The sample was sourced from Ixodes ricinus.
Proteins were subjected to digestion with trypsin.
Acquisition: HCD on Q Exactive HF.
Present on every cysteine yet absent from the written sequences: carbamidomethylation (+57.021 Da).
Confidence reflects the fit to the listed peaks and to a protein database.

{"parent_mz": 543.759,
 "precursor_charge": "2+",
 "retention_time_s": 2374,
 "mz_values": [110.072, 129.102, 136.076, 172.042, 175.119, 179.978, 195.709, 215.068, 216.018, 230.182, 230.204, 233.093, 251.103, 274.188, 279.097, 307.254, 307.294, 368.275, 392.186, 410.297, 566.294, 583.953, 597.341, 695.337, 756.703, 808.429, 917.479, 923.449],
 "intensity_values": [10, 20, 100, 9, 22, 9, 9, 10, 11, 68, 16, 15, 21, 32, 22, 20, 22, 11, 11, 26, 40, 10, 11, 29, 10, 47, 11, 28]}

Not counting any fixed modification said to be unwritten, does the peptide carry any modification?
Modifications to report: none.

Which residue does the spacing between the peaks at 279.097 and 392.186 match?
For a gap of 113.089, the match is leucine or isoleucine (L/I), with residue mass 113.084.

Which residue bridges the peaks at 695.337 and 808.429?
The match is leucine or isoleucine (L/I): gap 113.092, residue mass 113.084.

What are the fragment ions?
y1	175.12
y2	274.19
y4	566.29
y5	695.34
y6	808.43
y7	923.45
b2	279.10
b3	392.19
a2	251.10
imm(Y)	136.08

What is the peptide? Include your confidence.
YDLEYEVR
Match probability: 99%

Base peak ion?
The ion observed at m/z 136.076 is imm(Y). It represents the immonium ion of tyrosine.

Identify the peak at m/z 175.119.
m/z 175.119: y1, the last residue (R), charge 1+.

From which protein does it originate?
Putative troponin i (A0A0K8R7S4), residues 131 to 138.